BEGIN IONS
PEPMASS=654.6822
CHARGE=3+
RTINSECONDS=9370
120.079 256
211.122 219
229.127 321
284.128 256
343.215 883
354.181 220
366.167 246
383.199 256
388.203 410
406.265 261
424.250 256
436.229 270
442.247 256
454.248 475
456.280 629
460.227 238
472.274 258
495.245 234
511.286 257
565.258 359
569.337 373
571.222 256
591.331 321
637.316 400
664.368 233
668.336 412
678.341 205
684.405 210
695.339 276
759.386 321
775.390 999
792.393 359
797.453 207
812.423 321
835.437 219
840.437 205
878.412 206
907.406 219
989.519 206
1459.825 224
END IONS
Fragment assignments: 565.258 is y5 | 678.341 is y6 +L | 775.390 is y7 +P | 388.203 is y7^2 | 495.245 is y9^2 +VD | 472.274 is b5 | 511.286 is b6-18
Suggested sequence: SIASLGIYPAVDPLDSTSR
Probability correct: 90%
Modifications: none | Precursor error: +7.2 ppm | Share of listed intensity explained: 21% | Cleavages seen: 5 of 18 | Stretches of unproven order: S1-L5, G6-A10, V11-D12, D15-R19

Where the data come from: Cleavage enzyme: trypsin. Mass spectrometer: TripleTOF 5600.